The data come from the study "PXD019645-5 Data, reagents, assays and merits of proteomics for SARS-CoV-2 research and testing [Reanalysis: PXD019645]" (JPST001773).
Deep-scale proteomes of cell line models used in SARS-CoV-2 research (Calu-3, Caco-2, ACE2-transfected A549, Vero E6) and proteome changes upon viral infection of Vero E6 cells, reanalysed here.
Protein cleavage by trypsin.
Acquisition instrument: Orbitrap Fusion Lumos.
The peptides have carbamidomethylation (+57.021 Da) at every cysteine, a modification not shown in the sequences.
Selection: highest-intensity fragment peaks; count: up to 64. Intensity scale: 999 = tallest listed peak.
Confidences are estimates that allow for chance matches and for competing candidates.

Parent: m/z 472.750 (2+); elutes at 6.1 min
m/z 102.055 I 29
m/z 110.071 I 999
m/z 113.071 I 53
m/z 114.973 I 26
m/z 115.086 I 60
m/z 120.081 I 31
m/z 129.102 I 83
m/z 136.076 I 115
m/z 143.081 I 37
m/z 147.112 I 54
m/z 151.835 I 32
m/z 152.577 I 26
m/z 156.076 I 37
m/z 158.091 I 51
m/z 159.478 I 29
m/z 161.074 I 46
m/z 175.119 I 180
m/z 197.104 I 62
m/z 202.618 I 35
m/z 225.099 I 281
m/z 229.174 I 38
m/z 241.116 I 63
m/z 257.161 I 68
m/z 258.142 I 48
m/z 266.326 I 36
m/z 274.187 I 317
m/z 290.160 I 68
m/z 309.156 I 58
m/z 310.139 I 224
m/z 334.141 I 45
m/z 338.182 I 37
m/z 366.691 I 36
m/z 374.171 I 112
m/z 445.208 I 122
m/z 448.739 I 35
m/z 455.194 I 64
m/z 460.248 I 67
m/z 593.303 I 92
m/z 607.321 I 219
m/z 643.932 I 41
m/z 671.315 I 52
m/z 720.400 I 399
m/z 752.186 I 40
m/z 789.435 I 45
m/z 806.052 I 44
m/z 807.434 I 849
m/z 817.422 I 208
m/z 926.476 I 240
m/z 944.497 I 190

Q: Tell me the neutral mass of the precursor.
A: Subtract 1.00728 from the m/z and multiply the result by 2: 943.485 Da.

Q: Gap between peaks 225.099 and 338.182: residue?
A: Delta = 113.083; match: leucine or isoleucine (L/I) (residue mass 113.084).

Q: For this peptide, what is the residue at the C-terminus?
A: It is arginine (R).

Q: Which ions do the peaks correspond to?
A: 175.119 (y1 +R), 274.187 (y2 +V), 460.248 (y4 +GE), 607.321 (y5 +F), 720.400 (y6 +L), 807.434 (y7 +S), 225.099 (b2 +HS), 338.182 (b3 +L), 671.315 (b6 +FGE), 158.091 (y1-NH3), 257.161 (y2-NH3), 789.435 (y7-H2O), 197.104 (a2), 944.497 (p), 334.141 (int(FGE)), 102.055 (immonium E), 110.071 (immonium H), 120.081 (immonium F)

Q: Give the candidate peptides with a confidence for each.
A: HSLFGEVR - almost certain

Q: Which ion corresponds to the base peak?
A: The ion observed at m/z 110.071 is immonium H. It represents the immonium ion of histidine.